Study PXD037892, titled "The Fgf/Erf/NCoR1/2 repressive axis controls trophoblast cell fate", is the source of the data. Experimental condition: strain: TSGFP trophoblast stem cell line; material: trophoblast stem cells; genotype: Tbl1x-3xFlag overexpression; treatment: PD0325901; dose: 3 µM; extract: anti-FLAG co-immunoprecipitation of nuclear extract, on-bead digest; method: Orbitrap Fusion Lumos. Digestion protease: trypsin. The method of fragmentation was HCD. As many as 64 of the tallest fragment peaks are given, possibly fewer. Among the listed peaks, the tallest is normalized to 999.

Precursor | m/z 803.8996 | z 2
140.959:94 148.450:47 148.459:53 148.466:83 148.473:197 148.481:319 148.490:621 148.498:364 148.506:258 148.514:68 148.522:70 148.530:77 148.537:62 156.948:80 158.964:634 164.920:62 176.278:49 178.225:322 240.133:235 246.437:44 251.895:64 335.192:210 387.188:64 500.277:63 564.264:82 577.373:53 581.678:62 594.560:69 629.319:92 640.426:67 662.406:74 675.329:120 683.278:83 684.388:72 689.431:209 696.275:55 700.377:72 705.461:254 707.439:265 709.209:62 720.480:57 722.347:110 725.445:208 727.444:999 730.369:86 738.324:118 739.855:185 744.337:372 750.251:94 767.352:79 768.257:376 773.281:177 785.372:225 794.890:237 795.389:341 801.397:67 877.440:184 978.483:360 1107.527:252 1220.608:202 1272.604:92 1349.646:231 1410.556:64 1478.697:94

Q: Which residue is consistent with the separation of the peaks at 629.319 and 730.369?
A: The interval measures 101.050 and matches threonine (T), residue mass 101.048.

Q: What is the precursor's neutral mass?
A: Evaluating 2 × (m/z − 1.00728) gives 1605.785 Da.

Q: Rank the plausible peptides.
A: {"KEELETANKNDSTK": "99%"}

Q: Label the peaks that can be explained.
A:
  240.133 b2-H2O
  335.192 y3
  387.188 b3
  500.277 b4
  564.264 y5
  629.319 b5
  675.329 y12++
  730.369 b6
  739.855 y13++
  794.890 precursor-H2O++
  795.389 precursor-NH3++
  801.397 b7
  877.440 y8
  978.483 y9
  1107.527 y10
  1220.608 y11
  1272.604 b11
  1349.646 y12
  1478.697 y13

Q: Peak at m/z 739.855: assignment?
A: m/z 739.855 = y13++; the last 13 residues (EELETANKNDSTK), charge 2+.

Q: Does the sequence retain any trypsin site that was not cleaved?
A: 2; cleavage was missed after K1 and K9.

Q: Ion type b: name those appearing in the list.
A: b3, b4, b5, b6, b7 and b11.

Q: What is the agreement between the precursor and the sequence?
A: Computed m/z 803.8996, giving 0.0 ppm error.